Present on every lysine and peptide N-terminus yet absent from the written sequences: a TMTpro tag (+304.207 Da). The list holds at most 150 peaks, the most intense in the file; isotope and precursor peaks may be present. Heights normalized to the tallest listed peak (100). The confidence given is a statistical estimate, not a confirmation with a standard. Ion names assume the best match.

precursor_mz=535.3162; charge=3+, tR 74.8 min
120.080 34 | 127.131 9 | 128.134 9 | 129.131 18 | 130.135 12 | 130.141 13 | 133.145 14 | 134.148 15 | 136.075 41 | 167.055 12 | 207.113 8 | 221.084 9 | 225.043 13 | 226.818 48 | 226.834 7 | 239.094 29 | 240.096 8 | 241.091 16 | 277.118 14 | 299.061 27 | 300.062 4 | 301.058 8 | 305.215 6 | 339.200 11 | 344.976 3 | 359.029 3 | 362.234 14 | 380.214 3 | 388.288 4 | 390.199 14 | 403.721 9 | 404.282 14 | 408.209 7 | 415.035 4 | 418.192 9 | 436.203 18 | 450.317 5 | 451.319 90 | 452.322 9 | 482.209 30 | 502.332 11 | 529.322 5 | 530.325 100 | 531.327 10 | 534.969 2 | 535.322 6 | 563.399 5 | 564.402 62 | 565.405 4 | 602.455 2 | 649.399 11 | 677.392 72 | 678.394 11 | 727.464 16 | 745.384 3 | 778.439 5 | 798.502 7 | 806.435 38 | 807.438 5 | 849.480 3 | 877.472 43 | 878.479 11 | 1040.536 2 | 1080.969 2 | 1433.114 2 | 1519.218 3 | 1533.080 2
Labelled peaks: {"451.319": "y1+ +K", "564.402": "y2+ +L", "727.464": "y3+ +Y", "798.502": "y4+ +A", "362.234": "b1+ +G", "530.325": "b3+ +PA", "677.392": "b4+ +F", "806.435": "b5+ +E", "877.472": "b6+ +A", "1040.536": "b7+ +Y", "502.332": "a3+", "649.399": "a4+", "778.439": "a5+", "849.480": "a6+", "277.118": "internal-FE", "120.080": "immonium F", "136.075": "immonium Y", "305.215": "cleaved tag", "127.131": "reporter", "128.134": "reporter", "129.131": "reporter", "130.135": "reporter", "130.141": "reporter", "133.145": "reporter", "134.148": "reporter", "452.322": "y1+ isotope", "531.327": "b3+ isotope", "565.405": "y2+ isotope", "678.394": "b4+ isotope", "807.438": "b5+ isotope", "878.479": "b6+ isotope"}
Candidate peptides: {"GPAFEAYLK": 0.99}
PTMs: only the fixed ones
Formula: C64[13C]14H120N12[15N]4O19
Explained intensity: 67%
Bonds covered: 7 of 8
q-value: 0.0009
Source protein: GTP pyrophosphokinase (Bd1570, Q6MMQ6)
Protein positions: 521-529
Organism: Bdellovibrio bacteriovorus
Measured neutral mass: 1602.927 Da
Residues whose order the peaks leave open: P2-A3

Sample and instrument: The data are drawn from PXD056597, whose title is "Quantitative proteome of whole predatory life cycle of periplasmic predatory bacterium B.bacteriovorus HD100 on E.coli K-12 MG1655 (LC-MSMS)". Sample from Bdellovibrio bacteriovorus HD100. Sample conditions: strain: HD100 and K-12 MG1655; material: cell pellet; genotype: wild type; medium: Ca/HEPES buffer. The protein sample was treated with trypsin for digestion. The peptides were measured on Orbitrap Fusion Lumos.